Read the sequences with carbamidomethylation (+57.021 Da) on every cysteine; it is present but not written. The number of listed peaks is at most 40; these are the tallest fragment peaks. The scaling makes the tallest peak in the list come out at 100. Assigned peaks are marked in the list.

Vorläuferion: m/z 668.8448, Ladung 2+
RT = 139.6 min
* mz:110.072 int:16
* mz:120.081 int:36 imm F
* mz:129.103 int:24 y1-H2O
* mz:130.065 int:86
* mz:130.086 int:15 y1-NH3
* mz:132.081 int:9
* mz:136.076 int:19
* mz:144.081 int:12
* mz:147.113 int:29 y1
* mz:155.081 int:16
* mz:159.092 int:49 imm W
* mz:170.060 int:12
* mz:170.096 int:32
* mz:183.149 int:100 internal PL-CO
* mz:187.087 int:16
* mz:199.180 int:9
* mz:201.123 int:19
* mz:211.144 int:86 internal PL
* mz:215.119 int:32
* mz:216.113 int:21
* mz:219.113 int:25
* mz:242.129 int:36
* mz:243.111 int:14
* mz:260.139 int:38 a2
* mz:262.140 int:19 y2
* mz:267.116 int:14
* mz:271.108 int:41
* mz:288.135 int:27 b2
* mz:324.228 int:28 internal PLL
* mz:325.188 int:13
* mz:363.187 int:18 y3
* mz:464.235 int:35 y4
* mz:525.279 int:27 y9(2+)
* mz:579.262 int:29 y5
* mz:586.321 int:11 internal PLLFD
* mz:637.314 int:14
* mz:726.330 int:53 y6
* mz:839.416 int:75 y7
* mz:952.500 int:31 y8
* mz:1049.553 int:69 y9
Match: WTPLLFDTTDK
Confidence: firm, 99%
Alternatives: none close
Modifications: none
Chemical formula: C63H93N13O19
Error: +3.0 ppm
Bond coverage: 9 of 10
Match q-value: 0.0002
Source protein: Oxysterol-binding protein (obr-4, O01686)
Location: 650-660
Organism: Caenorhabditis elegans

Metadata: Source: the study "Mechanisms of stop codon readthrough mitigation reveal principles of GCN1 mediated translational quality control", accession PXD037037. Organisms in this study: Caenorhabditis elegans and Homo sapiens. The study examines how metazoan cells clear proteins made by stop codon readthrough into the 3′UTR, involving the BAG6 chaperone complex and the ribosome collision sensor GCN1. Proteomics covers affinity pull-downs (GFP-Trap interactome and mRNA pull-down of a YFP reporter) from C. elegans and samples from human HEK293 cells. Proteolysis was carried out with trypsin. Tandem mass spectra were obtained on Q Exactive HF by means of HCD fragmentation.